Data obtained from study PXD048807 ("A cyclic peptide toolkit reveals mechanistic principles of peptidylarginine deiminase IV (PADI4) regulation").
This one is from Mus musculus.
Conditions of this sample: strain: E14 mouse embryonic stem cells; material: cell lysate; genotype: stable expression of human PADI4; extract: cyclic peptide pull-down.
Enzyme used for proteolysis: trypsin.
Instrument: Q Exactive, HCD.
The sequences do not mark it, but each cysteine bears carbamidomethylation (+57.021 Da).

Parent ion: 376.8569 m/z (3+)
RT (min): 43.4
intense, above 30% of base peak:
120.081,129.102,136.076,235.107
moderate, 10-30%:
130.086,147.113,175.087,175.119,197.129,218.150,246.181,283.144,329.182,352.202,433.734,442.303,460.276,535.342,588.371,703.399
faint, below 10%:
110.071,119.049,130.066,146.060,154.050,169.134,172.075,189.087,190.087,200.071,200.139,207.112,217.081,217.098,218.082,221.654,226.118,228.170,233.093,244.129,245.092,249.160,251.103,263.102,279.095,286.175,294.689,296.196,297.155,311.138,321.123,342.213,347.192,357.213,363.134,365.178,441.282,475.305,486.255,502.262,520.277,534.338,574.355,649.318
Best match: DFYDKIEAK
Estimated confidence: high, 99%
Monoisotopic mass: 1127.5499 Da | Error: -0.9 ppm | Explained intensity: 71% | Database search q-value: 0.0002 | Order not shown by the fragments: D1-F2
Assignments: immonium F at 120.081 | y(1)-H2O at 129.102 | y(1)-NH3 at 130.086 | immonium Y at 136.076 | y(1) at 147.113 | y(2)-H2O at 200.139 | y(2) at 218.150 | a(2) at 235.107 | internal-DK at 244.129 | b(2)-H2O at 245.092 | internal-YD-CO at 251.103 | b(2) at 263.102 | internal-YD at 279.095 | internal-FY-CO at 283.144 | y(5)-NH3++ at 286.175 | y(5)++ at 294.689 | internal-FY at 311.138 | y(3)-H2O at 329.182 | y(3) at 347.192 | y(6)++ at 352.202 | internal-DKI at 357.213 | y(7)++ at 433.734 | y(4) at 460.276 | internal-DKIE at 486.255 | internal-YDKI at 520.277 | y(5) at 588.371 | y(6) at 703.399